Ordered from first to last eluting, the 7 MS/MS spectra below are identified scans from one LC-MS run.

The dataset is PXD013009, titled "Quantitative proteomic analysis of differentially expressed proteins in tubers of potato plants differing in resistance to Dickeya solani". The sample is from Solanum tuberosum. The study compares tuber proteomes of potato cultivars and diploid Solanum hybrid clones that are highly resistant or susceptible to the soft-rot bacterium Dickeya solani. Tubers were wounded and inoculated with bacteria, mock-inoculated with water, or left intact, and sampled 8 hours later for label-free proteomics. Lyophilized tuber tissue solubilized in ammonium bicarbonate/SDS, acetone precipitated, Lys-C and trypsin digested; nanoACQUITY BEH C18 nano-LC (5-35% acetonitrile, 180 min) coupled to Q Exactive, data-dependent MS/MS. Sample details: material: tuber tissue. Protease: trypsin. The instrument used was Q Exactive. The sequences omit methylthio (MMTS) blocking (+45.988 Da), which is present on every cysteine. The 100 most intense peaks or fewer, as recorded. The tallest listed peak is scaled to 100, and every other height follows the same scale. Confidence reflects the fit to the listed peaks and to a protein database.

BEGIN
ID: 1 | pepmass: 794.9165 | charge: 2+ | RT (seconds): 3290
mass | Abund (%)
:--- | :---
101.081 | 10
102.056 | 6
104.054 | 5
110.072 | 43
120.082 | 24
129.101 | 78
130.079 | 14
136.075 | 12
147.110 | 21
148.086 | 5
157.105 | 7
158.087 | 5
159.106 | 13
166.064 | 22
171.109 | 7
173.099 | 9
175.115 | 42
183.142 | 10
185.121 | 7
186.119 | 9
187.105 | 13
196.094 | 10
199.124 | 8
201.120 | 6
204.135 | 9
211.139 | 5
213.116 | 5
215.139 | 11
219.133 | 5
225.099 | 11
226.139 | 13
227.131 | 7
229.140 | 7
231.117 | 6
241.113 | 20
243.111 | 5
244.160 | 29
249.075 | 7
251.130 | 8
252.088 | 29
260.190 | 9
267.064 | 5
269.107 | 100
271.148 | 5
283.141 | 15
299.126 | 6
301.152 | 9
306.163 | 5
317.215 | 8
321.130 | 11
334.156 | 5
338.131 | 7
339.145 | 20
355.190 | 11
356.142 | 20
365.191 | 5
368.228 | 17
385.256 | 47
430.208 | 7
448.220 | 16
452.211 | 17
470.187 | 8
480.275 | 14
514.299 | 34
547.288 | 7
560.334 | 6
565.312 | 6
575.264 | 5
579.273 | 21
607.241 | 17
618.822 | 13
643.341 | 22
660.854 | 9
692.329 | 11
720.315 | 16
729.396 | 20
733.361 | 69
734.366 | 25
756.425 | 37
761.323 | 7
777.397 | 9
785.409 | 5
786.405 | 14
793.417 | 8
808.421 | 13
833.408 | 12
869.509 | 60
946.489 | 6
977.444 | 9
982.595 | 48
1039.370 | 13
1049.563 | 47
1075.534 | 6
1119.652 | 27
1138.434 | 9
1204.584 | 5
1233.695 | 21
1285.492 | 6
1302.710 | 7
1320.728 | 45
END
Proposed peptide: MHSNHLLLEEPIR - confident, 99%
Chemical formula: C69H113N21O20S
Monoisotopic mass: 1587.8191 Da
Share of listed intensity explained: 42%
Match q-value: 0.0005
Observed mass: 1587.818 Da
Residues whose order the peaks leave open: P11-R13
Assigned peaks: 102.06 [imm(E)], 104.05 [imm(M)], 110.07 [imm(H)], 225.10 [internal HS], 241.11 [a2], 269.11 [b2], 338.13 [b3-H2O], 356.14 [b3], 365.19 [internal NHL], 368.23 [y3-NH3], 385.26 [y3], 470.19 [b4], 514.30 [y4], 560.33 [y9 2+], 607.24 [b5], 643.34 [y5], 729.40 [y12 2+], 756.43 [y6], 786.41 [precursor-NH3 2+], 833.41 [b7], 869.51 [y7], 946.49 [b8], 982.60 [y8], 1075.53 [b9], 1119.65 [y9], 1204.58 [b10], 1233.70 [y10], 1302.71 [y11-H2O], 1320.73 [y11]

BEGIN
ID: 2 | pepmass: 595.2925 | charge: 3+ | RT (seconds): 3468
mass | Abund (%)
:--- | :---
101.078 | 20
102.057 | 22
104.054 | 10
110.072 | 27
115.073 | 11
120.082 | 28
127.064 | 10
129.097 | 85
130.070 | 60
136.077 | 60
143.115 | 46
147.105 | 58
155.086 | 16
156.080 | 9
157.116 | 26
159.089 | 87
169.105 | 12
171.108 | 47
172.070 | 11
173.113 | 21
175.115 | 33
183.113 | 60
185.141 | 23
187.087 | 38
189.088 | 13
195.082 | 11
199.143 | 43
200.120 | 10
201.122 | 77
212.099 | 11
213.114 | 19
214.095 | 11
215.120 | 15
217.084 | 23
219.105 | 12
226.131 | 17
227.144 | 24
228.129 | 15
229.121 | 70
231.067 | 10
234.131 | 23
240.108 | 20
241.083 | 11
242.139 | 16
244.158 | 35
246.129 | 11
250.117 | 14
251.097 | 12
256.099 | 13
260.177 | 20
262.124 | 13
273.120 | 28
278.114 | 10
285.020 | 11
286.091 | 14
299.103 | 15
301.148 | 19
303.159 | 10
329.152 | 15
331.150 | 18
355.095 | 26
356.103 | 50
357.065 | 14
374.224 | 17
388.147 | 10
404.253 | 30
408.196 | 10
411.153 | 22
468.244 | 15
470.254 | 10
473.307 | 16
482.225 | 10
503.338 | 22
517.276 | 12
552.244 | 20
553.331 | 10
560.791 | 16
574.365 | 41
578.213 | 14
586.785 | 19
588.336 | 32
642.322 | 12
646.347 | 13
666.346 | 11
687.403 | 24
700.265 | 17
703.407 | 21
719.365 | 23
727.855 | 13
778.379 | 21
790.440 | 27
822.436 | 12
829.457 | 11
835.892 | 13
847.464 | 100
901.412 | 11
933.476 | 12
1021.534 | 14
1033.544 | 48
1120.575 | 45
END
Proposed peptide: LDTGNYSWGSEAVTRK - confident, 99%
Chemical formula: C77H118N22O27
Monoisotopic mass: 1782.8537 Da
Share of listed intensity explained: 31%
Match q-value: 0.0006
Observed mass: 1782.856 Da
Residues whose order the peaks leave open: G4-N5, A12-K16
Assigned peaks: 102.06 [imm(E)], 136.08 [imm(Y)], 159.09 [imm(W)], 201.12 [a2], 229.12 [b2], 273.12 [internal TGN], 388.15 [internal DTGN], 517.28 [y9 2+], 560.79 [y10 2+], 574.37 [y5], 642.32 [y11 2+], 703.41 [y6], 727.86 [y13 2+], 778.38 [y14 2+], 790.44 [y7], 829.46 [y8-H2O], 835.89 [y15 2+], 847.46 [y8], 1033.54 [y9], 1120.58 [y10]

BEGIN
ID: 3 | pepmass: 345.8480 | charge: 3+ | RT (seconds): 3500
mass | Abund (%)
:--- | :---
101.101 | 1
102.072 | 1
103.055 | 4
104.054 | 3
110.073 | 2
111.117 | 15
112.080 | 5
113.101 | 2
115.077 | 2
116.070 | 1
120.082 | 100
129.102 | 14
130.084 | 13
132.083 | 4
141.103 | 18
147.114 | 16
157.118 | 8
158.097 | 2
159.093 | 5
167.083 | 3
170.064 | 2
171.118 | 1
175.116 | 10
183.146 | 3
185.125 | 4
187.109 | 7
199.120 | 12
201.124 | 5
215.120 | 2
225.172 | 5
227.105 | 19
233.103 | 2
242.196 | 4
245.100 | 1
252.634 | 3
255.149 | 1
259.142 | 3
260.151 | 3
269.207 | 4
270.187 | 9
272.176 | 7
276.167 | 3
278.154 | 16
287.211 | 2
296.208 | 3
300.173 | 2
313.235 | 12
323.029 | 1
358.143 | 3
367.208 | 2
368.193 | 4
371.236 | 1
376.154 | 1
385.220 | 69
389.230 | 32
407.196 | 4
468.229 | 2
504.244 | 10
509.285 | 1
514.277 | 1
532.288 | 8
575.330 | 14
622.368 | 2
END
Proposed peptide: RLDFPEMK - confident, 98%
Chemical formula: C46H74N12O13S
Monoisotopic mass: 1034.5219 Da
Share of listed intensity explained: 53%
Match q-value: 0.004
Observed mass: 1034.522 Da
Residues whose order the peaks leave open: R1-D3
Assigned peaks: 104.05 [imm(M)], 120.08 [imm(F)], 129.10 [y1-H2O], 147.11 [y1], 227.11 [internal PE], 242.20 [a2], 278.15 [y2], 358.14 [internal PEM], 367.21 [b3-H2O], 368.19 [b3-NH3], 385.22 [b3], 407.20 [y3], 504.24 [y4], 514.28 [b4-H2O], 532.29 [b4]

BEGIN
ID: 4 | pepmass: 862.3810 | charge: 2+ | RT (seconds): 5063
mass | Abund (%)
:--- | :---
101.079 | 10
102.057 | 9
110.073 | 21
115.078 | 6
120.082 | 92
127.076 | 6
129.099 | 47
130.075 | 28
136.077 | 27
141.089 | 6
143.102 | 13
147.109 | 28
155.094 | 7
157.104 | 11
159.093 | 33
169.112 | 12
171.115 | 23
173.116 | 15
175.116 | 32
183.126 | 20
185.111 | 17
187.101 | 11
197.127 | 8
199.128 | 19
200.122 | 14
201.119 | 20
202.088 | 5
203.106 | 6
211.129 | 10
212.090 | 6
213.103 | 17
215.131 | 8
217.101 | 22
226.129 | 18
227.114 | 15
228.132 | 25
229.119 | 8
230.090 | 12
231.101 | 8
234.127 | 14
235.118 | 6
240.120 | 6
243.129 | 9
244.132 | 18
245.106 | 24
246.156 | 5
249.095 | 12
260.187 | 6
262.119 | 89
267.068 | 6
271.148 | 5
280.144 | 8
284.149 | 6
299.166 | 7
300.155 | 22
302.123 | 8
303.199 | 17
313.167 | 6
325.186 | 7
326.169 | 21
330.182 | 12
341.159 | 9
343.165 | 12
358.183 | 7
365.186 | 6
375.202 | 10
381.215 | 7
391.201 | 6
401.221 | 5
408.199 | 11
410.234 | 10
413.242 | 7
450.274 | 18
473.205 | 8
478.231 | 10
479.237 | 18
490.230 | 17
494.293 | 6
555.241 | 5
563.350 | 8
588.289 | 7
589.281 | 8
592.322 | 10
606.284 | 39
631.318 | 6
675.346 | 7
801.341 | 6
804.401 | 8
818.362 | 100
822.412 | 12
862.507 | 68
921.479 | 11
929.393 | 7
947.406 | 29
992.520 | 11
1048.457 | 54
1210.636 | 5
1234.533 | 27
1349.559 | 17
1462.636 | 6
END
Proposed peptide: FNLDWTEPDQSSER - confident, 99%
Chemical formula: C74H106N20O28
Monoisotopic mass: 1722.7485 Da
Share of listed intensity explained: 36%
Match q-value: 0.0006
Observed mass: 1722.747 Da
Residues whose order the peaks leave open: F1-N2, P8-D9, S11-E13
Assigned peaks: 120.08 [imm(F)], 159.09 [imm(W)], 175.12 [y1], 234.13 [a2], 262.12 [b2], 375.20 [b3], 473.21 [b4-NH3], 478.23 [y4], 490.23 [b4], 606.28 [y5], 801.34 [y7-NH3], 818.36 [y7], 929.39 [y8-H2O], 947.41 [y8], 1048.46 [y9], 1234.53 [y10], 1349.56 [y11], 1462.64 [y12]

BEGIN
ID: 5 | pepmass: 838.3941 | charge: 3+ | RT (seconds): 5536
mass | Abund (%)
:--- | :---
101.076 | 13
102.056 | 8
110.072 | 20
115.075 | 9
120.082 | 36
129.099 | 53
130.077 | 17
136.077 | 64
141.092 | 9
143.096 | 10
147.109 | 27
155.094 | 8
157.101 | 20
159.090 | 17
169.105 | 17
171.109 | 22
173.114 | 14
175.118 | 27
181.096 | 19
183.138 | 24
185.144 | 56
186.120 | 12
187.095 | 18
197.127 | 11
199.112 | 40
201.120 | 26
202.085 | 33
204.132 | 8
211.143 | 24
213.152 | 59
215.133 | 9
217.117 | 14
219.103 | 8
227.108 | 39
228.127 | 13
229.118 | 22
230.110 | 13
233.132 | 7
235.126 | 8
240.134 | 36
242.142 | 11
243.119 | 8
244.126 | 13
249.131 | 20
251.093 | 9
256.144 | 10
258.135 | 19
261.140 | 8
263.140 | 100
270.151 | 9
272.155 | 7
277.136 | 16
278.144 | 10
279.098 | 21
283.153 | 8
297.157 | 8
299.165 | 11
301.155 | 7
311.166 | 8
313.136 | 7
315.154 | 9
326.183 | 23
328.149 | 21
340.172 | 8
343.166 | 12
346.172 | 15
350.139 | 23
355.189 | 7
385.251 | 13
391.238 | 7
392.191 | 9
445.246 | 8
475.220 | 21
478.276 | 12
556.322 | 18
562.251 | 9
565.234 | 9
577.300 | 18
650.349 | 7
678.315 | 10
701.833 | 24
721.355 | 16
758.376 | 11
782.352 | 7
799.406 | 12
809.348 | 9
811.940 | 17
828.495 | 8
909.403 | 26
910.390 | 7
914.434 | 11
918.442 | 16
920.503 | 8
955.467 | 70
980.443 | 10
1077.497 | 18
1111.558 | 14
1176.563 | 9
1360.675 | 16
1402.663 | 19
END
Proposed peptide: GSIYDAAPTFESYGVPHGSADLMK - probable, 90%
Chemical formula: C112H165N27O37S
Monoisotopic mass: 2512.1580 Da
Share of listed intensity explained: 18%
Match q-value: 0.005
Observed mass: 2512.160 Da
Residues whose order the peaks leave open: G1-A7, P8-Y13, G14-V15, P16-H17, G18-S19, A20-D21, L22-K24
Assigned peaks: 102.06 [imm(E)], 110.07 [imm(H)], 120.08 [imm(F)], 136.08 [imm(Y)], 240.13 [b3-H2O], 391.24 [y3], 577.30 [y5], 678.32 [b7], 721.36 [y7], 918.44 [y17 2+], 955.47 [y9], 1111.56 [y11]

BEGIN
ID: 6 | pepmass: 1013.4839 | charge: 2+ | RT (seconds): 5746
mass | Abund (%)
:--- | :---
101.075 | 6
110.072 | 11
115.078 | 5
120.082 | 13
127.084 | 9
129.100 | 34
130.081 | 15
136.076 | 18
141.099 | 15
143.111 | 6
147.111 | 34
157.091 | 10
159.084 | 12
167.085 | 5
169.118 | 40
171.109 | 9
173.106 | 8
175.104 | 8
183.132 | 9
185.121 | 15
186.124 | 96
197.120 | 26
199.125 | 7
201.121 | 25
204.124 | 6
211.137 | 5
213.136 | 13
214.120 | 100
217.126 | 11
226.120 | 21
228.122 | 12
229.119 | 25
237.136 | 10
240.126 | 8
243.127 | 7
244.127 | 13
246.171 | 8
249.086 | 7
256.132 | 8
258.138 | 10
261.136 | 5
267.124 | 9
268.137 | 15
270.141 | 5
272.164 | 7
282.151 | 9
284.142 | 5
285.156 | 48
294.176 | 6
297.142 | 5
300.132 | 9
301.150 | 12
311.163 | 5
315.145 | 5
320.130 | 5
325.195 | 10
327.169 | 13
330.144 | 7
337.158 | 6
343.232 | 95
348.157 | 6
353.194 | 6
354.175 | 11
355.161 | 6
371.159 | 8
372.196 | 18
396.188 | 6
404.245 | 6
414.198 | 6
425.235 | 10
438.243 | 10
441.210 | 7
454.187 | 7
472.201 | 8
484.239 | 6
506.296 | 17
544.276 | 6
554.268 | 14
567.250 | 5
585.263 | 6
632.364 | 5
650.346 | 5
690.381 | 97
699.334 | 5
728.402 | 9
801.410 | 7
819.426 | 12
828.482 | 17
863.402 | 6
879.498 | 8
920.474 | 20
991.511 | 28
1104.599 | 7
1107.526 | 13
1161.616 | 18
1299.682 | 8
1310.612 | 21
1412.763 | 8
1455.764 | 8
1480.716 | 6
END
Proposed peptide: NVASSSGLCGLATEPSYPVK - confident, 99%
Chemical formula: C86H140N22O30S2
Monoisotopic mass: 2024.9547 Da
Share of listed intensity explained: 46%
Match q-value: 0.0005
Observed mass: 2024.953 Da
Residues whose order the peaks leave open: N1-V2, G7-L8, P15-S16, P18-V19
Assigned peaks: 136.08 [imm(Y)], 147.11 [y1], 186.12 [a2], 214.12 [b2], 285.16 [b3], 330.14 [internal PSY-H2O], 343.23 [y3], 348.16 [internal PSY], 354.18 [b4-H2O], 355.16 [b4-NH3], 441.21 [b5-H2O], 506.30 [y4], 544.28 [internal PSYPV], 585.26 [b7-H2O], 690.38 [y6], 699.33 [b8-NH3], 801.41 [y7-H2O], 819.43 [y7], 920.47 [y8], 991.51 [y9], 1104.60 [y10], 1161.62 [y11], 1310.61 [y12], 1480.72 [y14]

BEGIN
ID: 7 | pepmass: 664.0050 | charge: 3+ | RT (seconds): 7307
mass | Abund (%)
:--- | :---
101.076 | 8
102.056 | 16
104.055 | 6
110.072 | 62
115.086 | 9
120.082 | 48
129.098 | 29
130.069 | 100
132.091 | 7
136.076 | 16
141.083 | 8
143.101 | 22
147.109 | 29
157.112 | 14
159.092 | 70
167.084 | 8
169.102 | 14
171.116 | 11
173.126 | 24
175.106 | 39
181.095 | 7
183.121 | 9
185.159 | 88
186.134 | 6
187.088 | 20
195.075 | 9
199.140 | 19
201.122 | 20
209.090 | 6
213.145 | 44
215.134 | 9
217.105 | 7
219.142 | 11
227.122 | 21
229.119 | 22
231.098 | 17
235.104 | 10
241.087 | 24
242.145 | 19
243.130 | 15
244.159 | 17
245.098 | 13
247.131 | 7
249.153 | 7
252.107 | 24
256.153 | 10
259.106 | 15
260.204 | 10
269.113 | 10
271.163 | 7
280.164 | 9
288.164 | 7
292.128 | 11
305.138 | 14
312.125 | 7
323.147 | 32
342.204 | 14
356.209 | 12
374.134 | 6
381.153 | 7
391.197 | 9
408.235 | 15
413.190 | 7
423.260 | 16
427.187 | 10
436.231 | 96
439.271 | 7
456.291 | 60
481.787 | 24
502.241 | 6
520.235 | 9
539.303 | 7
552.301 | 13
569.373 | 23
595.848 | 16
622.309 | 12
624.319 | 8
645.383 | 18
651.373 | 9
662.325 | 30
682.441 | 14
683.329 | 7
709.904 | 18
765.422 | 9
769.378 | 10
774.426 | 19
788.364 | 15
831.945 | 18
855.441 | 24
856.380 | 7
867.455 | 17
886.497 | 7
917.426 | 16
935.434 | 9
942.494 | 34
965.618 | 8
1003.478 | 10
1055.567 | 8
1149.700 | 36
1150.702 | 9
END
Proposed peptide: HNAIPEWSISGFVEYIK - confident, 99%
Chemical formula: C94H136N22O26
Monoisotopic mass: 1988.9996 Da
Share of listed intensity explained: 30%
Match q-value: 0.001
Observed mass: 1988.993 Da
Residues whose order the peaks leave open: H1-N2, P5-E6, W7-S8, S10-F12, Y15-K17
Assigned peaks: 102.06 [imm(E)], 110.07 [imm(H)], 120.08 [imm(F)], 136.08 [imm(Y)], 159.09 [imm(W)], 252.11 [b2], 292.13 [internal SGF], 305.14 [b3-H2O], 323.15 [b3], 391.20 [internal SGFV], 408.24 [a4], 423.26 [y3], 436.23 [b4], 552.30 [y4], 651.37 [y5], 662.33 [b6], 769.38 [y13-NH3 2+], 917.43 [b8-H2O], 935.43 [b8], 942.49 [y8], 1055.57 [y9]